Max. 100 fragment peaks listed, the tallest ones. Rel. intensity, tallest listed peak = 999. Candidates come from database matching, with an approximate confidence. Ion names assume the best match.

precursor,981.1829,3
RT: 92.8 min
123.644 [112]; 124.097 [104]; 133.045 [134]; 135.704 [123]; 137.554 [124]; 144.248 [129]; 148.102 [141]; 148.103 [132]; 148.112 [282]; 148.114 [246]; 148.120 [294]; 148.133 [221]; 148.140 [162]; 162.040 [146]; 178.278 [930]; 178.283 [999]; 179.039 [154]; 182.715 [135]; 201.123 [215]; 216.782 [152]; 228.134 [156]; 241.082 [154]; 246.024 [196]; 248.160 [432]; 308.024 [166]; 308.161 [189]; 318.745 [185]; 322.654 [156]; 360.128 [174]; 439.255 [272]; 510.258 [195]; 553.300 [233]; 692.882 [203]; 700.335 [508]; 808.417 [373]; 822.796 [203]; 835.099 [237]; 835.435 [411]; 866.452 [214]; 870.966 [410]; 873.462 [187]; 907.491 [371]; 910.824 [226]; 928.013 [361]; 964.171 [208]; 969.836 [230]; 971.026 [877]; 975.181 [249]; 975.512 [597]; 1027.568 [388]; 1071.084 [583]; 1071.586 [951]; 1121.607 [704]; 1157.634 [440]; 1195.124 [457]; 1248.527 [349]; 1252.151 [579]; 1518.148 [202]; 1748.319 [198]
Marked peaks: 248.160 = y2 +TK | 510.258 = y4 +FD | 808.417 = y7 +GIQ | 907.491 = y8 +V | 1157.634 = y10 +HI | 692.882 = y12++ +NI | 870.966 = y15++ +NEI | 971.026 = y17++ +SI | 1027.568 = y18++ +L | 1071.084 = y19++ +S | 1121.607 = y20++ +T | 1195.124 = y21++ +M[Oxidation] | 1252.151 = y22++ +N | 439.255 = b4 | 553.300 = b5 +N | 700.335 = b6 +M[Oxidation] | 308.161 = b3-H2O | 975.181 = precursor-H2O+++ | 975.512 = precursor-NH3+++ | 201.123 = int. SL | 228.134 = int. LN | 1071.586 = y19++ isotope
Sequence: [Gln->pyro-Glu]-QTLLNM[Oxidation]TSLSINEINIHIVGIQFDTK [very strong]
Mods: cyclisation to pyroglutamate on the N-terminus and oxidation on M6; Chemical formula: C130H213N33O42S; Explained intensity: 52%; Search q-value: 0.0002

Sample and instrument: Source species: Bacillus subtilis subsp. subtilis str. 168. Recorded for this sample: strain: 168; material: cells, soluble proteome; treatment: in-cell crosslinking with DSSO; extract: crosslinked peptides enriched by cation exchange and size exclusion chromatography. Digestion protease: trypsin. The measurements were made on Orbitrap Fusion Lumos.